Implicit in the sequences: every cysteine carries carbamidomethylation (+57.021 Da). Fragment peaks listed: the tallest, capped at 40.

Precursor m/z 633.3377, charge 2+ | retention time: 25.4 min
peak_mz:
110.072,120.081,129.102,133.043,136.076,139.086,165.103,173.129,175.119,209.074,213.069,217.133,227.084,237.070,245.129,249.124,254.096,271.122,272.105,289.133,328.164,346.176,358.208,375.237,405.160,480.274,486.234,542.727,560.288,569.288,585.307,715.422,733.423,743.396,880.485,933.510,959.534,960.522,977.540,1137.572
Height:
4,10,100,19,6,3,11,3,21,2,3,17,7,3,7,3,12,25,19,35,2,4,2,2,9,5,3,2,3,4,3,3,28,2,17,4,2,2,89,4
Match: KCPFTGTVSIR
Match confidence: 0.99
PTMs: only the fixed ones
Molecular formula: C55H92N16O16S
Calculated mass: 1264.6598 Da
Precursor mass error: +0.8 ppm
Intensity explained: 66%
Backbone bonds with an ion: 6 of 10
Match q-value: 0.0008
Order not shown by the fragments: T5-V8, S9-I10
Marked peaks: F immonium = 120.081; C(cam) immonium = 133.043; y1+ = 175.119; PF-CO internal = 217.133; PF internal = 245.129; FT internal = 249.124; b2-H2O+ = 271.122; b2-NH3+ = 272.105; b2+ = 289.133; PFT-H2O internal = 328.164; PFT internal = 346.176; y3-NH3+ = 358.208; y3+ = 375.237; CPF internal = 405.160; y9-H2O++ = 480.274; y10-H2O++ = 560.288; y10++ = 569.288; y7+ = 733.423; y8+ = 880.485; y9-H2O+ = 959.534; y9-NH3+ = 960.522; y9+ = 977.540; y10+ = 1137.572

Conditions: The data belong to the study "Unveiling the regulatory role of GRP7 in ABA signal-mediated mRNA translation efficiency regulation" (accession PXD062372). Organism(s): Arabidopsis thaliana. Anti-FLAG immunoprecipitation from three-day-old seedlings; elution in SDS buffer, Coomassie gel, in-gel DTT reduction, iodoacetamide alkylation, trypsin digestion, acetonitrile peptide extraction; nanoLC-MS/MS on Q Exactive. The peptides result from digestion with trypsin. The method of fragmentation was HCD.